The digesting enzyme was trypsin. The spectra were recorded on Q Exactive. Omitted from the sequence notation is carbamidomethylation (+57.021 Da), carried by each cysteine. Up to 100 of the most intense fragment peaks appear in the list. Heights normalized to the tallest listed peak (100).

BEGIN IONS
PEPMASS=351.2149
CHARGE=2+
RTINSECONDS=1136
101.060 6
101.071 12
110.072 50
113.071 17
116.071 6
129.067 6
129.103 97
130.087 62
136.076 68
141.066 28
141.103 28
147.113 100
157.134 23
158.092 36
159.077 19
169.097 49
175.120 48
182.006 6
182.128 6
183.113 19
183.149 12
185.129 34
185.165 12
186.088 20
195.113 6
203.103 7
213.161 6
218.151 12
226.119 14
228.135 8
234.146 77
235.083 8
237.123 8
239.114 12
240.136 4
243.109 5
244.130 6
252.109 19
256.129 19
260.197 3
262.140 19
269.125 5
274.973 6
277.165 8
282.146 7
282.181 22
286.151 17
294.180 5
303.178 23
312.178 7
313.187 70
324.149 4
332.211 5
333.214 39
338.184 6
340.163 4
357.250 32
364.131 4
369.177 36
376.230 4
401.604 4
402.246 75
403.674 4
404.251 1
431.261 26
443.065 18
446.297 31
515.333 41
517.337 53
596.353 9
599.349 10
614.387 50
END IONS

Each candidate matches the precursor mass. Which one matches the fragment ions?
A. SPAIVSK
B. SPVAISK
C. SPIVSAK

(A)

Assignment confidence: secure
Assignments:
129.10 → y1-H2O+
130.09 → y1-NH3+
147.11 → y1+
228.14 → a3+
234.15 → y2+
256.13 → b3+
282.18 → int. PAI
333.21 → y3+
446.30 → y4+
517.34 → y5+
614.39 → y6+